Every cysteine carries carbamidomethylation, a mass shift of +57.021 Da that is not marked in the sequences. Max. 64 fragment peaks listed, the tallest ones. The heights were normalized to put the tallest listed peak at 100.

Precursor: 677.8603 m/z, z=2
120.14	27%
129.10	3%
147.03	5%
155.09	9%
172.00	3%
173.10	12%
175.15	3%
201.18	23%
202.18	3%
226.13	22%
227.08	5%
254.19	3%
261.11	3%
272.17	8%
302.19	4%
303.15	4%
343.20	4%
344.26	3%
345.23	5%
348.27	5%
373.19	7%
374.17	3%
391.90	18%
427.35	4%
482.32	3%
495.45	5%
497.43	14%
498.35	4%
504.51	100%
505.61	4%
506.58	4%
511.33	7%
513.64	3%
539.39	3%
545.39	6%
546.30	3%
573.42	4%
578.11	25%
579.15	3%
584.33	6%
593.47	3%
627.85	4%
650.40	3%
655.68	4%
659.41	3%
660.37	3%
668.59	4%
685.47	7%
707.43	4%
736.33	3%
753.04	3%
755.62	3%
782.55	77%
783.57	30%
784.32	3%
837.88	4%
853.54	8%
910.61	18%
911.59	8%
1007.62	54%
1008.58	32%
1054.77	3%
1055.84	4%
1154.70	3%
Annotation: y(1) at 175.15, y(2) at 272.17, y(5) at 497.43, y(6) at 584.33, y(7) at 685.47, y(8) at 782.55, y(8)^2+ at 391.90, y(9) at 853.54, y(10) at 910.61, y(11) at 1007.62, y(11)^2+ at 504.51, y(12) at 1154.70, y(12)^2+ at 578.11, b(2) at 201.18, b(3) at 348.27, b(6) at 573.42, y(2)-H2O at 254.19, a(2) at 173.10, a(6) at 545.39, imm(F) at 120.14, y(5) 13C at 498.35, y(8) 13C at 783.57, y(10) 13C at 911.59, y(11) 13C at 1008.58
Sequence: SLFPGAPTSPGAPR (confidence 99%)
Modified residues: none; Formula: C61H95N17O18; Bond coverage: 10 of 13; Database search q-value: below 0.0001; Protein match: Uncharacterized protein (TGME49_273310, A0A125YTC4); Location: 7-20; Protein's organism: Toxoplasma gondii; Precursor neutral mass: 1353.706 Da; Order not fixed by the main ion series: S1-L2, P10-A12

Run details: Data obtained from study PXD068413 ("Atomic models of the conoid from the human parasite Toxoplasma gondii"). Source organism: Toxoplasma gondii. Cryo-EM structures of the Toxoplasma gondii conoid complexes were determined and conoid proteins identified. Proteomics of isolated conoid preparations (gel-separated, pooled sections) supported protein identification; a single run is deposited. Digestion of the proteins employed trypsin. The experiment used Orbitrap Eclipse as its mass spectrometer. Fragments were measured at unit resolution, so match them within 0.5 m/z.